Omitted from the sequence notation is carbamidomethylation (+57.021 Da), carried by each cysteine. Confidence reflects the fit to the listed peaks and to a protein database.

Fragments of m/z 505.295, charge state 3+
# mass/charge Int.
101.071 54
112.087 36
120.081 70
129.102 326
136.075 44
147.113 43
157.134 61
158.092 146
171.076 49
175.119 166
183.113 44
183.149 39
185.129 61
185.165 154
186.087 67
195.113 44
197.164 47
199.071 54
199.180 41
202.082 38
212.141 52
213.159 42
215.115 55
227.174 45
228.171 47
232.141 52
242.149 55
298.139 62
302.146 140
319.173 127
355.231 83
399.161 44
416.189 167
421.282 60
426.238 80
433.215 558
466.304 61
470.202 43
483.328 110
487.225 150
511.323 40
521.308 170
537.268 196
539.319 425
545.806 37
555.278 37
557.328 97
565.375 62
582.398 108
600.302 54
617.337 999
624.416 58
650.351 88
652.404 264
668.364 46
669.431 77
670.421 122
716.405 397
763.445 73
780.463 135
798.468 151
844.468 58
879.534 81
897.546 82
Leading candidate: ESVKLLQVIANSGR
Estimated probability: 0.99
Mods: none
Formula: C65H116N20O21
Matched intensity: 70%
Residues the ladder does not order: E1-L5, I9-A10
Matched peaks: 175.12 y1, 232.14 y2, 319.17 y3, 433.22 y4, 617.34 y6, 716.41 y7, 844.47 y8, 557.33 b5, 798.47 b7, 897.55 b8, 158.09 y1-NH3, 215.12 y2-NH3, 302.15 y3-NH3, 416.19 y4-NH3, 487.23 y5-NH3, 199.07 b2-H2O, 298.14 b3-H2O, 426.24 b4-H2O, 539.32 b5-H2O, 652.40 b6-H2O, 780.46 b7-H2O, 879.53 b8-H2O, 157.13 internal IA-CO, 185.13 internal IA, 185.17 internal VI-CO, 186.09 internal AN, 199.18 internal LL-CO, 202.08 internal NS, 213.16 internal VI, 227.17 internal LL, 228.17 internal VK, 242.15 internal LQ, 483.33 internal KLLQ, 101.07 Imm-Q, 112.09 Imm-R-NH3

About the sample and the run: Recorded for this sample: run type: standard. MS/MS fragmentation: HCD. These are synthetic peptides, not a digest.